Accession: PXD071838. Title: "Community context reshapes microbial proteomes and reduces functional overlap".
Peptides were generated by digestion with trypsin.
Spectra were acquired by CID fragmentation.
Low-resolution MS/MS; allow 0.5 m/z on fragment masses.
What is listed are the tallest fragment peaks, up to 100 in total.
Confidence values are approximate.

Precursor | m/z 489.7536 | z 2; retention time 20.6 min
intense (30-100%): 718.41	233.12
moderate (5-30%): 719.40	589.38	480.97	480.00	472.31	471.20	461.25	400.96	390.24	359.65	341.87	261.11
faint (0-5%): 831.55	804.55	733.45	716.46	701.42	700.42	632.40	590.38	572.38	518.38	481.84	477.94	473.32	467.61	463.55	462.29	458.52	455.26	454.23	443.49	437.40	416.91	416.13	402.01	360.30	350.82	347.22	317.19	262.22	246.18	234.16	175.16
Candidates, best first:
1. FIEQNTAR (high)
Modifications: none
Error: -0.4 ppm
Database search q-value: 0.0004
Order not shown by the fragments: none
Matched peaks:
y1: 175.16
a2: 233.12
y2: 246.18
b2: 261.11
y3: 347.22
y6^2: 359.65
b3: 390.24
y4: 461.25
y4 iso1: 462.29
prec-H2O^2: 480.97
b4: 518.38
y5: 589.38
y5 iso1: 590.38
y6-H2O: 700.42
y6-NH3: 701.42
b6-NH3: 716.46
y6: 718.41
y6 iso1: 719.40
y7: 831.55